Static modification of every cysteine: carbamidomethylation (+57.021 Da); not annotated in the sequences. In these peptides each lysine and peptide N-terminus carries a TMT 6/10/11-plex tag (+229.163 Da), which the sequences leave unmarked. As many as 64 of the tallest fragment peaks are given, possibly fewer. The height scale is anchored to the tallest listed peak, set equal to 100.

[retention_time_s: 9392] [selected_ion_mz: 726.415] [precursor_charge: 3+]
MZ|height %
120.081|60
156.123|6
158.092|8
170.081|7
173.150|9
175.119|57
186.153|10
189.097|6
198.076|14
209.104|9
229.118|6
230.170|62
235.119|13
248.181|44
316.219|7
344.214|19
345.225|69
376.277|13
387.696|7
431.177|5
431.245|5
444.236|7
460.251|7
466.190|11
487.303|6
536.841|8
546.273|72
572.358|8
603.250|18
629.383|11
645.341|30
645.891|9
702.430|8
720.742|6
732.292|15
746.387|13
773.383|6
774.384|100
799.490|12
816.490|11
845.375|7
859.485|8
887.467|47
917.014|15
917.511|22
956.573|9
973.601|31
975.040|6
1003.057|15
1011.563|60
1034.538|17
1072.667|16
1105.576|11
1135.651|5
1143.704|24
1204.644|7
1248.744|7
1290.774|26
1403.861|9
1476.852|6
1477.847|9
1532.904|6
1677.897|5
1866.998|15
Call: NSDVEIFAVGVKDAVR 99%
PTMs: only the fixed ones; Chemical formula: C91[13C]8H163N23[15N]2O29; Calculated monoisotopic mass: 2176.2258 Da; Backbone bonds with an ion: 12 of 15; Protein's organism: Homo sapiens; Measured neutral mass: 2176.223 Da; Stretches of unproven order: G10-K12, A14-V15
Peak annotations:
120.081  immonium F
158.092  y1-NH3+
175.119  y1+
229.118  internal VE
230.170  intact tag
316.219  a1+
344.214  b1+
345.225  y3+
431.177  internal SDVE
431.245  b2+
460.251  y4+
487.303  y7++
536.841  y8++
546.273  b3+
572.358  y9++
629.383  internal GVKD
645.341  b4+
645.891  y10++
702.430  y11++
720.742  p-NH3+++
746.387  a5+
774.384  b5+
816.490  y13++
887.467  b6+
917.014  b13++
917.511  y15++
956.573  y7-NH3+
973.601  y7+
1034.538  b7+
1072.667  y8+
1105.576  b8+
1143.704  y9+
1204.644  b9+
1290.774  y10+
1403.861  y11+
1532.904  y12+

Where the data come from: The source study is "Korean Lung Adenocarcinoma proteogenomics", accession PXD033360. Biological source: Homo sapiens. Experimental condition: material: lung tissue; clinical group: never-smoker lung adenocarcinoma without EGFR or ALK alteration; extract: tryptic peptides, high-pH reversed-phase fraction, global proteome; fraction: 20. Digestion of the proteins employed trypsin. The peptide ions were fragmented by HCD; the mass spectrometer was Q Exactive.